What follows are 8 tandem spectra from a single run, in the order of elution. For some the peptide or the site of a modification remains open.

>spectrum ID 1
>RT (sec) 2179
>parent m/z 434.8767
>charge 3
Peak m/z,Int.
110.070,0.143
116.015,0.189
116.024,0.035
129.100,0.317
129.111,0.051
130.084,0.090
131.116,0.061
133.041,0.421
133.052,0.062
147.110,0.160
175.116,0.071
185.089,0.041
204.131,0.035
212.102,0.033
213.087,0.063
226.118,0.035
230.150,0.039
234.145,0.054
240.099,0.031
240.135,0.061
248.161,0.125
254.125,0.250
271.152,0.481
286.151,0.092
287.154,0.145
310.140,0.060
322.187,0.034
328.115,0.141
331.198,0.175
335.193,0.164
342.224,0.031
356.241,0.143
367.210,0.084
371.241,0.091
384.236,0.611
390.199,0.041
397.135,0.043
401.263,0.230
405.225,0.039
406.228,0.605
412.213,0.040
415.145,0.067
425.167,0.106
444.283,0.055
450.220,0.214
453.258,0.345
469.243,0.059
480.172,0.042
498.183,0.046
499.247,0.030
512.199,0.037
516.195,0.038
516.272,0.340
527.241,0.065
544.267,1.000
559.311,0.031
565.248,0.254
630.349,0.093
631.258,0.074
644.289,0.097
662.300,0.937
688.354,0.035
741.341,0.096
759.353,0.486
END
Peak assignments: y2 +TK = 248.16, y3 +S = 335.19, y4 +D = 450.22, y5 +D = 565.25, y6 +P = 662.30, y7 +P = 759.35, b2 +NR = 271.15, b3 +L = 384.24, b4 +C(cam) = 544.27, y1-NH3 = 130.08, y2-H2O = 230.15, y6-H2O = 644.29, y7-H2O = 741.34, b2-NH3 = 254.13, b3-NH3 = 367.21, b4-NH3 = 527.24, a3 = 356.24, a4 = 516.27, internal PD = 213.09, internal PPD = 310.14, internal PDD = 328.12, internal PDDS = 415.15, internal PPDD = 425.17, internal PPDDS = 512.20, internal PDDST = 516.20
Call: NRLC(cam)PPDDSTK (very high, 99%)
Chemical formula: C52H87N17O20S; Protein: Regulator of nonsense transcripts 3B (UPF3B, Q9BZI7); Position in protein: 450-460; Neutral mass: 1301.608 Da

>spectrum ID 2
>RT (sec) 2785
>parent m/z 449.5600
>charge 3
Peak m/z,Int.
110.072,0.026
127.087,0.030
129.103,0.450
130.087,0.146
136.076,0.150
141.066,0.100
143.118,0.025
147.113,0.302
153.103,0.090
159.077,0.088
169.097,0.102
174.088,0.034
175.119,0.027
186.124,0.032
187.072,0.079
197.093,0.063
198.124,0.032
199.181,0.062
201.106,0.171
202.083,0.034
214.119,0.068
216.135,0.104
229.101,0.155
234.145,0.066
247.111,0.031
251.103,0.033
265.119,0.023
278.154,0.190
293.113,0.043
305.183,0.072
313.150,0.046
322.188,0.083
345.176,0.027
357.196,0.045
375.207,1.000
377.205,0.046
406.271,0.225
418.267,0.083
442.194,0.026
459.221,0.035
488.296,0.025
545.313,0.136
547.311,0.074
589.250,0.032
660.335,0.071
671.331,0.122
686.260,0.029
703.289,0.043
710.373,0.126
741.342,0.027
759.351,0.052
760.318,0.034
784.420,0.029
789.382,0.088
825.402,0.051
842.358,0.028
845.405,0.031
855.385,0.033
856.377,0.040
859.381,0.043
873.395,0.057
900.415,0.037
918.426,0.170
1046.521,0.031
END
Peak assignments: y1 +K = 147.11, y2 +M = 278.15, y3 +P = 375.21, y5 +GI = 545.31, y6 +N(deam) = 660.34, y7 +E = 789.38, y8 +E = 918.43, y9 +K = 1046.52, b2 +VN = 214.12, b8 = 859.38, y1-H2O = 129.10, y1-NH3 = 130.09, y3-H2O = 357.20, y8-H2O = 900.42, b2-NH3 = 197.09, b8-NH3 = 842.36, a2 = 186.12, internal NS-CO = 174.09, internal SK-H2O = 198.12, internal PM-CO = 201.11, internal NS = 202.08, internal SK = 216.14, internal PM = 229.10, internal SKE = 345.18, internal NSKE = 459.22
Call: VNSKEEN(deam)GIPMK (very high, 99%)
Chemical formula: C56H95N15O21S; Protein: Inorganic pyrophosphatase 2, mitochondrial (PPA2, Q9H2U2); Position in protein: 70-81; Neutral mass: 1345.658 Da

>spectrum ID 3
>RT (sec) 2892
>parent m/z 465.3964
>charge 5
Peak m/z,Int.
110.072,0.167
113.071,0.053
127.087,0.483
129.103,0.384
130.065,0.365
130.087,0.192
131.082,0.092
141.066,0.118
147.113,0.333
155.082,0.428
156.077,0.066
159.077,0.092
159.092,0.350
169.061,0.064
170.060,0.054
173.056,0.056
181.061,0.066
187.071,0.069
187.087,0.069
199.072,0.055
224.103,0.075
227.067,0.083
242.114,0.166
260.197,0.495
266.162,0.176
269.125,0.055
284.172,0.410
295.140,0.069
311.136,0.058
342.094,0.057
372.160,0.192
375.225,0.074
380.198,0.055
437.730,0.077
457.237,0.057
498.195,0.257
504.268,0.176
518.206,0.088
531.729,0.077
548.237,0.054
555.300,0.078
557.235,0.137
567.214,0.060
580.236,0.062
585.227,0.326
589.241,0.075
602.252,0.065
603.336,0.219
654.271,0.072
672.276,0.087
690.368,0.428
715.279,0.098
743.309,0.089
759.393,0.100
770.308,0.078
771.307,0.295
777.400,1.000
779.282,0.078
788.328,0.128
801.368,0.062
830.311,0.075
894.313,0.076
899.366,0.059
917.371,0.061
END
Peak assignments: y1 +K = 147.11, y2 +H = 284.17, y4 +RD = 555.30, y6 +MD = 801.37, y9++ +GGM(ox) = 531.73, y10++ +D = 589.24, b7 = 917.37, y1-H2O = 129.10, y1-NH3 = 130.09, y2-H2O = 266.16, y10-H2O++ = 580.24, b2-H2O = 227.07, b3-H2O = 342.09, b4-H2O = 498.20, b5-H2O = 585.23, b6-H2O = 771.31, b7-H2O = 899.37, internal MDRD = 518.21, imm H = 110.07, imm W = 159.09
Call: EDDRSWQGTADGGM(ox)MDRDHK (moderate, 80%); else EDDRSWQGTADGGMM(ox)DRDHK (very low, 10%)
These differ only in where the modification sits.
Protein: Scaffold attachment factor B1 (SAFB, Q15424); Position in protein: 828-847; Neutral mass: 2321.946 Da

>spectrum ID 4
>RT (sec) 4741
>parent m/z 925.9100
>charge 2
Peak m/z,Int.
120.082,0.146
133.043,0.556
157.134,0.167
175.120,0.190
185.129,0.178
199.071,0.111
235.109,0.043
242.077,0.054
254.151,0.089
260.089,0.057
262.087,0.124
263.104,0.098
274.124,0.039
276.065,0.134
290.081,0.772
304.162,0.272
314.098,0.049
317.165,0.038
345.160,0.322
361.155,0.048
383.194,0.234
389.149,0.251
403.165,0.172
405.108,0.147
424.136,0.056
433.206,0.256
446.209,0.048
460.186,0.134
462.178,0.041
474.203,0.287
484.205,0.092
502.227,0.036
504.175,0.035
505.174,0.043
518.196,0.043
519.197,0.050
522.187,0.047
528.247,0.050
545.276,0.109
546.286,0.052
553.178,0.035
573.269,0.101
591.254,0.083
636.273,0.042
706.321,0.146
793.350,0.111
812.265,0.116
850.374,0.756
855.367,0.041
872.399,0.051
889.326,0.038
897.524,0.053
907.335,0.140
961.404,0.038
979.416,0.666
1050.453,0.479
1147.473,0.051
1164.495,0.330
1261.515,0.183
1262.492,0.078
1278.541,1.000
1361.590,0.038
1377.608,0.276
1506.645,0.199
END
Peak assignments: y1 +R = 175.12, y2 +E = 304.16, y3 +E = 433.21, y4 +I = 546.29, y5 +C(cam) = 706.32, y6 +S = 793.35, y7 +G = 850.37, y8 +E = 979.42, y9 +A = 1050.45, y10 +N = 1164.50, y11 +N = 1278.54, y12 +V = 1377.61, y13 +E = 1506.65, b2 +AL = 185.13, b3 +C(cam) = 345.16, b4 +E = 474.20, b5 +V = 573.27, b8 +NNA = 872.40, y8-H2O = 961.40, y10-NH3 = 1147.47, y11-NH3 = 1261.52, b8-NH3 = 855.37, a2 = 157.13, a3 = 317.17, a4 = 446.21, a5 = 545.28, internal C(cam)E-CO = 262.09, internal LC(cam) = 274.12, internal C(cam)E = 290.08, internal SC(cam)I = 361.16, internal C(cam)EV = 389.15, internal LC(cam)E = 403.17, imm C(cam) = 133.04
Call: ALC(cam)EVNNAEGSC(cam)IEER (very high, 99%)
Chemical formula: C72H119N23O30S2; Protein: Transcription factor TFIIIB component B'' homolog (BDP1, A6H8Y1); Position in protein: 576-591; Neutral mass: 1849.805 Da

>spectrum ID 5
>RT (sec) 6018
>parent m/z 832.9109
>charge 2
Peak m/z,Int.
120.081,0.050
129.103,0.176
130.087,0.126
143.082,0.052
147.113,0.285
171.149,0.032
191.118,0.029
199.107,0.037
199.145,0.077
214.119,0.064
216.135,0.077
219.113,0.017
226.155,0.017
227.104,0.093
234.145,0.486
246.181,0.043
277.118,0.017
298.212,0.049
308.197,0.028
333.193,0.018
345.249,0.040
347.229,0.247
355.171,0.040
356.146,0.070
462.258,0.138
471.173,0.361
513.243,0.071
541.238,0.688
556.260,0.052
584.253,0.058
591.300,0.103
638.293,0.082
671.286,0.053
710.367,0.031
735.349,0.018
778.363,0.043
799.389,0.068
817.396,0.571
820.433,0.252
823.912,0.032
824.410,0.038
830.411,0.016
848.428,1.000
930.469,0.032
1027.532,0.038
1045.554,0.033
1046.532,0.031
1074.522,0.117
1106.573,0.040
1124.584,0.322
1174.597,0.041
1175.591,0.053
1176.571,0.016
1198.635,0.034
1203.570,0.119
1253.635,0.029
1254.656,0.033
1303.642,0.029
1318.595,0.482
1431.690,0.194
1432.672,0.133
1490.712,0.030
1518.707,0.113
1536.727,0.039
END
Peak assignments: y1 +K = 147.11, y2 +S = 234.15, y3 +L = 347.23, y4 +D = 462.26, y5 +E = 591.30, y7 +PE = 817.40, y9 +PL = 1027.53, y10 +P = 1124.58, y11 +E = 1253.64, b3 +(pyro)-QSR = 355.17, b5 +GE = 541.24, b6 +P = 638.29, b7 +P = 735.35, b8 +L = 848.43, b10 +PE = 1074.52, b11 +E = 1203.57, b12 +D = 1318.60, b13 +L = 1431.69, b14 +S = 1518.71, y1-H2O = 129.10, y1-NH3 = 130.09, y2-H2O = 216.14, y7-H2O = 799.39, y10-H2O = 1106.57, b8-H2O = 830.41, a5 = 513.24, a8 = 820.43, a10 = 1046.53, a14 = 1490.71, precursor-H2O++ = 823.91, internal EP-CO = 199.11, internal EP = 227.10, internal PPL = 308.20, internal PEE = 356.15, internal PEED = 471.17, internal PEEDLS = 671.29, precursor-H2O++ M+1 = 824.41
Call: (pyro)-QSRGEPPLPEEDLSK (very high, 99%)
Chemical formula: C71H113N19O27; Protein: Eukaryotic translation initiation factor 3 subunit H (EIF3H, O15372); Position in protein: 289-303; Neutral mass: 1663.807 Da

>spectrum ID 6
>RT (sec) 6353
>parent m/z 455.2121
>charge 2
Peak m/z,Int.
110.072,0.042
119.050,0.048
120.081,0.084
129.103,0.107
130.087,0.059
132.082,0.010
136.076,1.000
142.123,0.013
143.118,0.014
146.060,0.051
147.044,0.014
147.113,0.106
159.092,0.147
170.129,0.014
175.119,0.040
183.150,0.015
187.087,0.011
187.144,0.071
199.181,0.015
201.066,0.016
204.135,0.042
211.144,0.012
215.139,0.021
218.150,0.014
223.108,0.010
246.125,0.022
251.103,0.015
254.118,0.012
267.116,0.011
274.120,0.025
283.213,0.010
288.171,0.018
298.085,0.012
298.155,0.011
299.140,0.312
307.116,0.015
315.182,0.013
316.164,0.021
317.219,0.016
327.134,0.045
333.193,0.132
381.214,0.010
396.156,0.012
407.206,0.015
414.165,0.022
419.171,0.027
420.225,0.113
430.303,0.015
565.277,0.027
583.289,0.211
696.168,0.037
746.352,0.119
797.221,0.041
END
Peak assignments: y1 +K = 147.11, y2 +W = 333.19, y3 +S = 420.23, y4 +Y = 583.29, y5 +Y = 746.35, b2 +YY = 327.13, y1-H2O = 129.10, y1-NH3 = 130.09, y2-H2O = 315.18, y2-NH3 = 316.16, y4-H2O = 565.28, a2 = 299.14, internal YS-CO = 223.11, internal SW-CO = 246.13, internal YS = 251.10, internal SW = 274.12, internal YYS-H2O = 396.16, internal YYS = 414.17, imm Y = 136.08, imm W = 159.09
Call: YYYSWK (very high, 99%)
Chemical formula: C47H56N8O11; Neutral mass: 908.410 Da

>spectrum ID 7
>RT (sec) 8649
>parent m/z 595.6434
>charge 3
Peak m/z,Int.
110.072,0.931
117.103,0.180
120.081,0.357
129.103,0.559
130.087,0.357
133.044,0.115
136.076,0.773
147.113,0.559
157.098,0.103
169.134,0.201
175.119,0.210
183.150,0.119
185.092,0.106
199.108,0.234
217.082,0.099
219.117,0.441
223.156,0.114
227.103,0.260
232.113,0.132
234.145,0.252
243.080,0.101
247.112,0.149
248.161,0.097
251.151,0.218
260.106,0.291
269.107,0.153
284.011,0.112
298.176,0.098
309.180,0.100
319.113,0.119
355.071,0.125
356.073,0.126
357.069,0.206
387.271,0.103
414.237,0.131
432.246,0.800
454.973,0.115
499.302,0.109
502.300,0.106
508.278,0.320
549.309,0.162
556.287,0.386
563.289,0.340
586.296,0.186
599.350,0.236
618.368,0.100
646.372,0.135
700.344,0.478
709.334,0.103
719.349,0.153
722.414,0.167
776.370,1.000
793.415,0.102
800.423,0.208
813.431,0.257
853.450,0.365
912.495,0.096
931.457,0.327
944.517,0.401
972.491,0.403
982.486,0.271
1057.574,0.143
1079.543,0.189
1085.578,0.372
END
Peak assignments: y1 +K = 147.11, y2 +S = 234.15, y4 +PT = 432.25, y5 +M = 563.29, y6 +H = 700.34, y7 +L = 813.43, y8 +V = 912.50, b1 +(carb)-L = 157.10, b4 +RNE = 556.29, b5 +Y = 719.35, b6 +G = 776.37, b8 +PV = 972.49, b9 +L = 1085.58, y1-NH3 = 130.09, y4-H2O = 414.24, a1 = 129.10, internal PT = 199.11, internal LH-CO = 223.16, internal LH = 251.15, internal HM = 269.11, imm H = 110.07, imm Y = 136.08
Call: (carb)-LRNEYGPVLHMPTSK (very high, 99%)
Chemical formula: C78H125N23O23S; Protein: Pleiotropic regulator 1 (PLRG1, O43660); Position in protein: 48-62; Neutral mass: 1783.908 Da

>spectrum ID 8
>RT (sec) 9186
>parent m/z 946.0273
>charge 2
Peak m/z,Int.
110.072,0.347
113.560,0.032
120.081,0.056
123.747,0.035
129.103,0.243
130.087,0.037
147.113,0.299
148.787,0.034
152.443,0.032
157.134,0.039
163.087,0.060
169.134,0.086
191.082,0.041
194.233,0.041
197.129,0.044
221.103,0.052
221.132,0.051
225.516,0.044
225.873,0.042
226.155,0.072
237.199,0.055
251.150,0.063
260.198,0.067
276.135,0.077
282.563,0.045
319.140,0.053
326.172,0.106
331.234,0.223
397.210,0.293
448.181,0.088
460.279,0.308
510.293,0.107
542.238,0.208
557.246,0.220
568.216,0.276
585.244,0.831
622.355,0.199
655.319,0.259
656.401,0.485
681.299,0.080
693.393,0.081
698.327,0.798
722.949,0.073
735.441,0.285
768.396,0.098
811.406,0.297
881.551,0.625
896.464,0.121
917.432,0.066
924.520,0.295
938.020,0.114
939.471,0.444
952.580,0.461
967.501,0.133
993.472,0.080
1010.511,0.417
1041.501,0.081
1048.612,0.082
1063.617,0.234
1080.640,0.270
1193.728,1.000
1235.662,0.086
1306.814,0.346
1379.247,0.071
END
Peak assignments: y1 +K = 147.11, y2 +I = 260.20, y3 +A = 331.23, y4 +E = 460.28, y6 +PV = 656.40, y8 +PK = 881.55, y9 +A = 952.58, y10 +Q = 1080.64, y11 +I = 1193.73, y12 +I = 1306.81, b1 +(carb)-F = 191.08, b2 +Q = 319.14, b3 +E = 448.18, b4 +H = 585.24, b5 +I = 698.33, b6 +I = 811.41, b7 +Q = 939.47, b8 +A = 1010.51, b10 +PK = 1235.66, y1-H2O = 129.10, y1-NH3 = 130.09, y10-NH3 = 1063.62, b4-NH3 = 568.22, b5-NH3 = 681.30, b8-NH3 = 993.47, a1 = 163.09, a4 = 557.25, internal PV-CO = 169.13, internal PV = 197.13, internal PK = 226.16, internal HI = 251.15, internal PVE = 326.17, internal PVEA = 397.21, internal PVEAI = 510.29, internal PKPVEA = 622.36, imm H = 110.07, imm F = 120.08
Call: (carb)-FQEHIIQAPKPVEAIK (very high, 99%)
Chemical formula: C87H139N23O24; Protein: Cysteine and histidine-rich domain-containing protein 1 (CHORDC1, Q9UHD1); Position in protein: 92-107; Neutral mass: 1890.040 Da

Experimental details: Source species: Homo sapiens. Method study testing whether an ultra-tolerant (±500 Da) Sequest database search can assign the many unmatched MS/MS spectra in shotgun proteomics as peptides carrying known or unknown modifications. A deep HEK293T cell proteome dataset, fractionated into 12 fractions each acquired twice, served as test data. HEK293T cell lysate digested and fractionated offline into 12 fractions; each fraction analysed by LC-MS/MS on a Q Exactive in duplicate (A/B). Sample details: strain: HEK293T; material: cells; method: Q Exactive, data-dependent MS/MS. enzyme=trypsin. Acquired with HCD fragmentation.